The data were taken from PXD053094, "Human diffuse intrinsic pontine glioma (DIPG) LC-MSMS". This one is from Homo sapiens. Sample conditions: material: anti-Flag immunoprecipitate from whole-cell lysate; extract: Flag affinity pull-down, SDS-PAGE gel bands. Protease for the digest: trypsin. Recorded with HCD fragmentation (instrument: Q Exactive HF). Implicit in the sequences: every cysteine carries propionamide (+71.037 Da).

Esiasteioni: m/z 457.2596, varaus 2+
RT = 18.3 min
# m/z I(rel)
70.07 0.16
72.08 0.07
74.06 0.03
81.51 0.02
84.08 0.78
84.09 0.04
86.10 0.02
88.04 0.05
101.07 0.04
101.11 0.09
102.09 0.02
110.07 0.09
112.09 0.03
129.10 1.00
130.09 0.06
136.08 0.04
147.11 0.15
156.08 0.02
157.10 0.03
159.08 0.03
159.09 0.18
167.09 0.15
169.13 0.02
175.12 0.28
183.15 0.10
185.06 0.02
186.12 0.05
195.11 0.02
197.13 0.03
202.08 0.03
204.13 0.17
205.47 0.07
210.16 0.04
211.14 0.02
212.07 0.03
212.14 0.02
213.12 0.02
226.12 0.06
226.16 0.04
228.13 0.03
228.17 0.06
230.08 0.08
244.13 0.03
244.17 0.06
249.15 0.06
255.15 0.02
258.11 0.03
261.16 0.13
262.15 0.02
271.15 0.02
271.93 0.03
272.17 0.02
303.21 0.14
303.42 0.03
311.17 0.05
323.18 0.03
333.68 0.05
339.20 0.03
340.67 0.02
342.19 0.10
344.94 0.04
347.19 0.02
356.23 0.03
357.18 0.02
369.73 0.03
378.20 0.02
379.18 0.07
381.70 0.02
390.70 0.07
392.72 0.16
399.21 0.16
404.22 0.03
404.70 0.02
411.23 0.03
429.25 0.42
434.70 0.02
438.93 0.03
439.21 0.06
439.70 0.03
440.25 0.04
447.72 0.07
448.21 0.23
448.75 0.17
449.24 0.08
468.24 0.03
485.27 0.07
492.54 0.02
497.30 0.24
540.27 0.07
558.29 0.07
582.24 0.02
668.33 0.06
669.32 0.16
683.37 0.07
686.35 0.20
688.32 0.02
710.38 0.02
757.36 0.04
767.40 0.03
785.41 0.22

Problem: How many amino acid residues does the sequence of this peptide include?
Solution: It has 8 residues.

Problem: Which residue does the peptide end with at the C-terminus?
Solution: K, that is, lysine.

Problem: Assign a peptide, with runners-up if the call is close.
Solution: KVQEPQGK (confidence 99%)

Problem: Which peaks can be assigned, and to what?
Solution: 147.11 y(1) | 204.13 y(2) | 429.25 y(4) | 558.29 y(5) | 686.35 y(6) | 785.41 y(7) | 228.17 b(2) | 356.23 b(3) | 485.27 b(4) | 710.38 b(6) | 767.40 b(7) | 129.10 y(1)-H2O | 130.09 y(1)-NH3 | 186.12 y(2)-H2O | 411.23 y(4)-H2O | 540.27 y(5)-H2O | 668.33 y(6)-H2O | 669.32 y(6)-NH3 | 210.16 b(2)-H2O | 211.14 b(2)-NH3 | 339.20 b(3)-NH3 | 468.24 b(4)-NH3 | 347.19 b(6)-NH3++ | 101.11 a(1) | 70.07 imm(P) | 72.08 imm(V) | 84.08 imm(K-NH3) | 101.07 imm(Q)

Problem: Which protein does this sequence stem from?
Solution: Vitamin K epoxide reductase complex subunit 1 (VKORC1, Q9BQB6), residues 152 to 159.

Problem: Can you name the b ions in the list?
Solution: b2, b3, b4, b6 and b7.

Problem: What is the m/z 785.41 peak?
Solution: It is y(7) at m/z 785.41: the last 7 residues (VQEPQGK), charge 1+.

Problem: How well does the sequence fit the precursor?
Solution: The mass error is +1.9 ppm, as the calculated m/z is 457.2587.